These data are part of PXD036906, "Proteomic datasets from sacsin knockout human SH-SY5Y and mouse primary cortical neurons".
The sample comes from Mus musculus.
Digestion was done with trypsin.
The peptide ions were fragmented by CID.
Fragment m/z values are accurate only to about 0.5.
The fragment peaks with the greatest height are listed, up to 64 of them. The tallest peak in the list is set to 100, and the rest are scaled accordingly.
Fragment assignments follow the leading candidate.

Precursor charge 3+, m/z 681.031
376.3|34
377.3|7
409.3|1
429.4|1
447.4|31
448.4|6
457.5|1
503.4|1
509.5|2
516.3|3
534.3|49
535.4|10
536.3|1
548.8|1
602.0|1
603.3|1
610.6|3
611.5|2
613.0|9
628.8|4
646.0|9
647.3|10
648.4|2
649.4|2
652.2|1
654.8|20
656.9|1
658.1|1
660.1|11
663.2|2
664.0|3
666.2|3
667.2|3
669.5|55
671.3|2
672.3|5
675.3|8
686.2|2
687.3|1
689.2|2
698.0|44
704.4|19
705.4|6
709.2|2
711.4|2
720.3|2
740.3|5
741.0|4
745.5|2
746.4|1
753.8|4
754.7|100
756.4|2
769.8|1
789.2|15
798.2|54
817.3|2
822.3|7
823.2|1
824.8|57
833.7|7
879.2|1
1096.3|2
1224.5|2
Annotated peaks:
376.3  y1+ +K[+229.1629]
447.4  y2+ +A
534.3  y3+ +S
647.3  y4+ +I
704.4  y5+ +G
610.6  y10++
667.2  y11++ +I
709.2  b4+
822.3  b5+ +I
613.0  b9++
669.5  b10++ +L
698.0  b11++ +G
754.7  b12++ +I
798.2  b13++ +S
833.7  b14++ +A
516.3  y3-H2O+
660.1  b10-H2O++
789.2  b13-H2O++
824.8  b14-H2O++
675.3  precursor-H2O+++
377.3  y1+ M+1
448.4  y2+ M+1
535.4  y3+ M+1
648.4  y4+ M+1
705.4  y5+ M+1
823.2  b5+ M+1
Best hit: [+229.1629]-SNDYIGGC[+57.0215]QLGISAK[+229.1629] 99%
Calculated mass: 2040.0716 Da | Share of listed intensity explained: 84% | Backbone bonds with an ion: 8 of 14 | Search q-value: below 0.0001 | Species: Mus musculus | Order taken from the database: S1-Y4, G6-Q9